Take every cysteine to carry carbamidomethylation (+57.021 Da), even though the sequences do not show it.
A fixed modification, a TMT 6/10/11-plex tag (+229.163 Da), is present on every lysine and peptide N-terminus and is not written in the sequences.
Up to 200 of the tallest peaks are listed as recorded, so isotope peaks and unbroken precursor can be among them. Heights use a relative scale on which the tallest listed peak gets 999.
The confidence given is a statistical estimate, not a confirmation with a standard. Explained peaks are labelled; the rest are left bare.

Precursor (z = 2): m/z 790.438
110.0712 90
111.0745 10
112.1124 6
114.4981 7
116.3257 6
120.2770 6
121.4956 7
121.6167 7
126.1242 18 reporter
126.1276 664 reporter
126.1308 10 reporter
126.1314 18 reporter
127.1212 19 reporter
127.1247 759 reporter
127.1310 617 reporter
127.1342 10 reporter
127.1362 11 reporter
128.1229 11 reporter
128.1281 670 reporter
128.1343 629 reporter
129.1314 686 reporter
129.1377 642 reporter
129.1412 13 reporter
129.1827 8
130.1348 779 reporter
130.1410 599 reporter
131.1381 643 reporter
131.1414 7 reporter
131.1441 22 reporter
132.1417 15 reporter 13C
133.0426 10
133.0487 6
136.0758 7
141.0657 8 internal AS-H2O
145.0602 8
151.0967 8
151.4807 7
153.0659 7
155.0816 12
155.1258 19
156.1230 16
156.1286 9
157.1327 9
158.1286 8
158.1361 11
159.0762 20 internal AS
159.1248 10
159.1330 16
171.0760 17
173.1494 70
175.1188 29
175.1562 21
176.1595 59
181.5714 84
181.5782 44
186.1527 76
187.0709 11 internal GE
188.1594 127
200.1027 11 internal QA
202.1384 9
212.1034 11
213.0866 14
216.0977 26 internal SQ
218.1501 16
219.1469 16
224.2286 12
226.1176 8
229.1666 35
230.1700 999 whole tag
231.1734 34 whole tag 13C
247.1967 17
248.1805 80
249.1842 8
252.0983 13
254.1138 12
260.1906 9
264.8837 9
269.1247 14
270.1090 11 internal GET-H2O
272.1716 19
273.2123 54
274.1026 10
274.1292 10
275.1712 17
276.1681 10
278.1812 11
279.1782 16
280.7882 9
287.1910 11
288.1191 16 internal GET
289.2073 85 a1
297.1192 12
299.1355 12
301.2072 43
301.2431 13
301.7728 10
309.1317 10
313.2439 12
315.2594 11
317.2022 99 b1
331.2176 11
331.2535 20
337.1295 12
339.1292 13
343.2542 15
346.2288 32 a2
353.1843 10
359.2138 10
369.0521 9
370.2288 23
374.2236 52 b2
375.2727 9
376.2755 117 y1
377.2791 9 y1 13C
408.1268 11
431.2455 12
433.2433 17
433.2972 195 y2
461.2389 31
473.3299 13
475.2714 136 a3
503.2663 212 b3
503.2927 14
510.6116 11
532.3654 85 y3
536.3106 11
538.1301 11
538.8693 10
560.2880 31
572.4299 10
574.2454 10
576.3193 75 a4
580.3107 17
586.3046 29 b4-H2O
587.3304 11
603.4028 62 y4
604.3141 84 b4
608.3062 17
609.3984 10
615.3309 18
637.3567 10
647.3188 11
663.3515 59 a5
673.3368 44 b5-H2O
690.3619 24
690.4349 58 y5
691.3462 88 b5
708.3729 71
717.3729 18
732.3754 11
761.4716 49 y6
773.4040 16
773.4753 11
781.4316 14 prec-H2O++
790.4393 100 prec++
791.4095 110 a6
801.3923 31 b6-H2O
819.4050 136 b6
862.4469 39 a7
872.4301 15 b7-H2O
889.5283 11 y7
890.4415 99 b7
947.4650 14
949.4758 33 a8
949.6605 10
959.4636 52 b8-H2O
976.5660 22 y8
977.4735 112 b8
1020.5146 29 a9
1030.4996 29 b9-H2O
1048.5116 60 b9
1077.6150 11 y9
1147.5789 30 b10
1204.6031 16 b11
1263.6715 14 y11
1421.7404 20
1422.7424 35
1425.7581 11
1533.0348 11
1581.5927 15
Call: SGETSQASAVGK, 0.99
Modifications: only the fixed ones
Formula: C60[13C]8H116N16[15N]2O24
Cleavages seen: 11 of 11
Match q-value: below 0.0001
From protein: Ankyrin-2 (Ank2, Q8C8R3)
Protein's organism: Mus musculus

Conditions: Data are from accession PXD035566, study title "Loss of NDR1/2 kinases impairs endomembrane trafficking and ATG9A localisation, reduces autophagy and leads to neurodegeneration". Sample source (organism): Mus musculus. Sample conditions: strain: C57BL/6J background; material: hippocampus; time: postnatal day 20; extract: total proteome (phospho-enrichment flow-through), high-pH reversed-phase fraction; tmt mix: 5 control and 5 Ndr1/2 double knockout hippocampi; fraction: high-pH fraction 4. Enzyme: trypsin. Acquisition details: instrument Orbitrap Eclipse, fragmentation HCD.